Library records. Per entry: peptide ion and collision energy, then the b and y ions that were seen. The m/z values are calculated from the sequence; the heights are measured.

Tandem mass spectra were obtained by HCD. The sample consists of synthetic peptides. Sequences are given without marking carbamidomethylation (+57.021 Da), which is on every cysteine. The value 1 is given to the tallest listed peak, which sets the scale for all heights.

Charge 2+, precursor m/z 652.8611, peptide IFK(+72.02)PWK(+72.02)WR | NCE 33
175.119 : 0.16 "y1", 261.160 : 0.16 "b2",
361.198 : 0.05 "y2", 422.727 : 0.11 "y5 2+",
461.276 : 0.11 "b3", 522.785 : 0.07 "y6 2+",
561.314 : 0.06 "y3", 747.394 : 0.07 "y4",
844.446 : 1.00 "y5", 1044.562 : 0.20 "y6",
1191.631 : 0.03 "y7"

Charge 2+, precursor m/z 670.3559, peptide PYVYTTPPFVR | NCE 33
175.119 : 0.75 "y1", 261.123 : 1.00 "b2",
360.192 : 0.34 "b3", 540.298 : 0.08 "y9 2+",
615.361 : 0.50 "y5", 716.409 : 0.25 "y6",
817.457 : 0.55 "y7", 980.520 : 0.85 "y8",
1079.588 : 0.45 "y9", 1242.652 : 0.16 "y10"

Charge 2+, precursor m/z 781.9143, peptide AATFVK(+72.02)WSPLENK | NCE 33
143.081 : 0.09 "b2", 147.113 : 0.09 "y1",
244.129 : 0.34 "b3", 261.156 : 0.31 "y2",
390.198 : 0.16 "y3", 391.198 : 0.17 "b4",
490.266 : 0.08 "b5", 503.282 : 0.07 "y4",
537.285 : 0.06 "y8 2+", 586.819 : 0.02 "y9 2+",
600.335 : 1.00 "y5", 687.367 : 0.74 "y6",
690.382 : 0.04 "b6", 873.446 : 0.72 "y7",
876.461 : 0.05 "b7", 1073.563 : 0.70 "y8",
1172.631 : 0.34 "y9", 1173.630 : 0.15 "b10",
1302.673 : 0.02 "b11", 1319.699 : 0.10 "y10",
1420.747 : 0.03 "y11"

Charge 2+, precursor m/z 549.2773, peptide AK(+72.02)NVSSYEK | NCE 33
147.113 : 0.14 "y1", 272.160 : 0.39 "b2",
276.155 : 0.11 "y2", 307.145 : 0.02 "y5 2+",
386.203 : 0.19 "b3", 439.219 : 0.13 "y3",
485.272 : 0.05 "b4", 513.759 : 0.09 "y8 2+",
526.251 : 0.17 "y4", 613.283 : 0.47 "y5",
712.351 : 0.25 "y6", 826.394 : 1.00 "y7",
1026.510 : 0.04 "y8"